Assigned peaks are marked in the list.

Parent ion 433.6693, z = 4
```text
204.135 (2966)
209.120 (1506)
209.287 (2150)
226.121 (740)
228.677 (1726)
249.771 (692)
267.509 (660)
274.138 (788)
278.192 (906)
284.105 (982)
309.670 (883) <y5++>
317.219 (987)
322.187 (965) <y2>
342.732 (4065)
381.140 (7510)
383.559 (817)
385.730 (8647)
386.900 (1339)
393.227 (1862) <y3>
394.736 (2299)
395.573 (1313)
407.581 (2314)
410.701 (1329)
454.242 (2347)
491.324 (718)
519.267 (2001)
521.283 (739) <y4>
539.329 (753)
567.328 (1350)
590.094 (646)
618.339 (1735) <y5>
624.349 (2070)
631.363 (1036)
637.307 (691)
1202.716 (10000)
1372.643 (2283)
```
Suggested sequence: YHS(ph)RS(ph)RS(ph)PQAFR [55%]; alternatively Y(ph)HS(ph)RSRS(ph)PQAFR [10%]; alternatively Y(ph)HSRS(ph)RS(ph)PQAFR [10%]
Too few site-determining ions to place the modification firmly.
Precursor neutral mass: 1730.648 Da

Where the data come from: Species: Homo sapiens. Protease: trypsin. Which instrument? Q Exactive HF-X. Charge deconvolution was applied to those fragments whose charge was readable.